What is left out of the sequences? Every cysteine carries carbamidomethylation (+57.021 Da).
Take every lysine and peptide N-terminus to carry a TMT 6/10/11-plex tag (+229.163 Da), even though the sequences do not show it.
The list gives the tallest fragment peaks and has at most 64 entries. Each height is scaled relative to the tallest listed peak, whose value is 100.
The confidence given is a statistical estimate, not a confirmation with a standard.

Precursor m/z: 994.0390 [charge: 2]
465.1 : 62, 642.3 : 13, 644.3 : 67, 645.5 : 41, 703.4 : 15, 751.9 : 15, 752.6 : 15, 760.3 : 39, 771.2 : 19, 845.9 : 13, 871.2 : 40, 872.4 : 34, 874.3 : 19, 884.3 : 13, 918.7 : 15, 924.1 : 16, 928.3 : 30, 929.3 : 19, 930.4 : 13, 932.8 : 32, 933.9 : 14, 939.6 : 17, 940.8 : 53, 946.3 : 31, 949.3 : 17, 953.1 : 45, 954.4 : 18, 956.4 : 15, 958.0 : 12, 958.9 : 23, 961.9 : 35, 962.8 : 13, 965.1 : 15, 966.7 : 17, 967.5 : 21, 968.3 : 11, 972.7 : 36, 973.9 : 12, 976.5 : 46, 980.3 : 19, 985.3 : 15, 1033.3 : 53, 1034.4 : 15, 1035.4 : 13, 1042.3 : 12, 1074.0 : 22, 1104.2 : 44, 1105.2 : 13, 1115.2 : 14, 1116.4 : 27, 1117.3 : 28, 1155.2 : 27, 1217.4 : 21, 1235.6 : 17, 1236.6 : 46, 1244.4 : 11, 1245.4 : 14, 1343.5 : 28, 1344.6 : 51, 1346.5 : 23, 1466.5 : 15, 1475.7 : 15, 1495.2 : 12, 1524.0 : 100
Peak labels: 644.3 [y4], 953.1 [y7], 1116.4 [y8], 871.2 [b6], 1244.4 [b9], 1343.5 [b10]
Match: EGPWGDYPLVPGNK, strong
Modifications: only the fixed ones | Elemental formula: C87[13C]8H141N19[15N]2O25 | Cleavages seen: 4 of 13 | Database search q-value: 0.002 | Protein's organism: Homo sapiens | Order not fixed by the main ion series: E1-D6, P8-L9, P11-K14

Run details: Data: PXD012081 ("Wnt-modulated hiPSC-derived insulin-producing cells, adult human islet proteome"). Derived from Homo sapiens. The protein sample was treated with trypsin for digestion. The instrument was Orbitrap Fusion, and the fragmentation method was CID. Fragment m/z values are accurate only to about 0.5.